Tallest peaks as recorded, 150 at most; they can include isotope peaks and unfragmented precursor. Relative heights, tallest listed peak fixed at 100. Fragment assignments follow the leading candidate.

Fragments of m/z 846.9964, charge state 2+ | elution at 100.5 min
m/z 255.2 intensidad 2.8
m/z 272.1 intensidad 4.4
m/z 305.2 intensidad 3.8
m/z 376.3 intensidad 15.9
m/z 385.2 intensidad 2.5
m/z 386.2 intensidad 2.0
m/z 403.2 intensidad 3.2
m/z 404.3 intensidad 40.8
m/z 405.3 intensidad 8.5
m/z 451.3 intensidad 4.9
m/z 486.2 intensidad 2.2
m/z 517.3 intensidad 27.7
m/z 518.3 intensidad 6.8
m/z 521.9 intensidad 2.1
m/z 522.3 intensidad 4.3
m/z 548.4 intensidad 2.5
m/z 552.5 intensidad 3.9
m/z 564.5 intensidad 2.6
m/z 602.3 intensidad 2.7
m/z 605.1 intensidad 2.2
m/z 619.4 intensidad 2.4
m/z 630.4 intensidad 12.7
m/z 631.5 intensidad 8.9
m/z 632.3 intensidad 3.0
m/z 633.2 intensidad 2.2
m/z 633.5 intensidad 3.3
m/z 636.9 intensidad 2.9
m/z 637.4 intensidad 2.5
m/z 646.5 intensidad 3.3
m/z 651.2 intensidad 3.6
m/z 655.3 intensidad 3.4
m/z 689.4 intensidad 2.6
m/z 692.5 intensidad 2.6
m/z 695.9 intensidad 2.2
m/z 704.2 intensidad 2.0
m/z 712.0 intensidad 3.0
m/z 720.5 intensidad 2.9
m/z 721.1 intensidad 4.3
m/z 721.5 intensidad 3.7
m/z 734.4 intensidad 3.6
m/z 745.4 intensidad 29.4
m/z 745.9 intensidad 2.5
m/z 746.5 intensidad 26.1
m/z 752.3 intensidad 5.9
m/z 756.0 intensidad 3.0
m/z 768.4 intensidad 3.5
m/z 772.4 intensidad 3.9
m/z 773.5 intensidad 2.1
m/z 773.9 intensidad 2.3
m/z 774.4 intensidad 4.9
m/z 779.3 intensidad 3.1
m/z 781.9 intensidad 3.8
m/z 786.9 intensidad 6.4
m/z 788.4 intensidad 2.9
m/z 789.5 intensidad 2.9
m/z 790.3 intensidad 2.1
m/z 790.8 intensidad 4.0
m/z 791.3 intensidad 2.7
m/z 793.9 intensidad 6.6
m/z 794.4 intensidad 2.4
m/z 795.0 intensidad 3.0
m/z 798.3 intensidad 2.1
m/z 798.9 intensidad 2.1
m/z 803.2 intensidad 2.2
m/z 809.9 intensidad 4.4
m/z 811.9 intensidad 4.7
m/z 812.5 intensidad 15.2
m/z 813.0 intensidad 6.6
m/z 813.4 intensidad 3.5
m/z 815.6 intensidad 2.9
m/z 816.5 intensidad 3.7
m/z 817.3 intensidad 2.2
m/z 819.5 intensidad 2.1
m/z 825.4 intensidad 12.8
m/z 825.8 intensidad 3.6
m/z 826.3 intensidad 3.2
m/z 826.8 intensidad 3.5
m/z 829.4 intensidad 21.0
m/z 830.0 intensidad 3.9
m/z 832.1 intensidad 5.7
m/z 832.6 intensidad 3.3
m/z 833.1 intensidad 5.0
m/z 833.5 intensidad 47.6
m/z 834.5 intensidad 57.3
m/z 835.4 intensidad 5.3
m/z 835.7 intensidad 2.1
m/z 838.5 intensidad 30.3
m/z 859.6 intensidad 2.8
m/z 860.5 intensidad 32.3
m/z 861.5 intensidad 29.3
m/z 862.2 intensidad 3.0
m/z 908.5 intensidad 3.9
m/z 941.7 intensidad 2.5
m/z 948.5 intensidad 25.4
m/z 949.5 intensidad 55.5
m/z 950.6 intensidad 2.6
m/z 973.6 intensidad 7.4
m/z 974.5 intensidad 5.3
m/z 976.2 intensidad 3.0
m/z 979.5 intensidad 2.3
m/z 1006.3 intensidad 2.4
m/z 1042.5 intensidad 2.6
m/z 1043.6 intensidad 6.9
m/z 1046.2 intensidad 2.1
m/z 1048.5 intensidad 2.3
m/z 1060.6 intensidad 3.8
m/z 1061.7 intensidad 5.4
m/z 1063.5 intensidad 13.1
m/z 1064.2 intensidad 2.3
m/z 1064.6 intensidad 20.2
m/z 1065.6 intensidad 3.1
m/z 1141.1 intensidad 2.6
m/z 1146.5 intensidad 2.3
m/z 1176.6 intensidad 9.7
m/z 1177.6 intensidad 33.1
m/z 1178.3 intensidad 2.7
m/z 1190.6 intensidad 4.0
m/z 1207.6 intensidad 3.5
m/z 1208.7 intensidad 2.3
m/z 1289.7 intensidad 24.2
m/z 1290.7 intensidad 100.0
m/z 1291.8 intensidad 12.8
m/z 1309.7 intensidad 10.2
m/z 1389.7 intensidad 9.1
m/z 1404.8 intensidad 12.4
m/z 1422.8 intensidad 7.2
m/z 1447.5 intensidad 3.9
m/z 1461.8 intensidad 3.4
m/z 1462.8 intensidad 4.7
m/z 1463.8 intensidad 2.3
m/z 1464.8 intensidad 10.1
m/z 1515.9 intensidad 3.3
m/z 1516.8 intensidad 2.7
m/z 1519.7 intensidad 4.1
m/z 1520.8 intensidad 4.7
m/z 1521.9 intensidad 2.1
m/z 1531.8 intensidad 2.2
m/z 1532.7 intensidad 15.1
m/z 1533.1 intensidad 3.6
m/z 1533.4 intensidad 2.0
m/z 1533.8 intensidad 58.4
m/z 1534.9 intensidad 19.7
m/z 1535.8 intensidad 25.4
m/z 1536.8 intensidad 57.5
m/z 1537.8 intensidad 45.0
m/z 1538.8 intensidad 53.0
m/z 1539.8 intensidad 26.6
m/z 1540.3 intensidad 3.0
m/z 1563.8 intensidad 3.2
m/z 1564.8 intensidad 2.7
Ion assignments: 272.1 -> y2, 385.2 -> y3, 486.2 -> y4, 633.5 -> y5, 833.5 -> y7, 948.5 -> y8, 1063.5 -> y9, 1176.6 -> y10, 1289.7 -> y11, 404.3 -> b1, 517.3 -> b2, 630.4 -> b3, 745.4 -> b4, 860.5 -> b5, 973.6 -> b6, 1060.6 -> b7, 1207.6 -> b8, 255.2 -> y2-NH3, 1290.7 -> b9-H2O, 1404.8 -> b10-NH3, 376.3 -> a1, 602.3 -> a3, 405.3 -> b1 13C, 518.3 -> b2 13C, 974.5 -> b6 13C, 1208.7 -> b8 13C, 1291.8 -> b9-H2O 13C
Candidates, best first: {"[TMTpro]-VLIDDLSFTLPR": "99%"}
Modifications: a TMTpro tag on the N-terminus | Elemental formula: C72[13C]7H130N16[15N]2O22 | Precursor mass error: -0.0 ppm | Share of listed intensity explained: 32% | Bonds covered: 10 of 11 | Protein match: Energy-dependent translational throttle protein EttA (ettA, A0A291Q8M3) | Protein's organism: Streptomyces formicae | Observed mass: 1691.978 Da

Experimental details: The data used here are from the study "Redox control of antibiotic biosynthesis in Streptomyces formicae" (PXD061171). Sample origin: Streptomyces formicae. Experimental condition: material: whole-cell biomass; medium: SFM agar; time: 5 days growth. Protease for the digest: trypsin. Note that the data were acquired on Orbitrap Eclipse with CID fragmentation. MS2 resolution: low (0.5 m/z tolerance).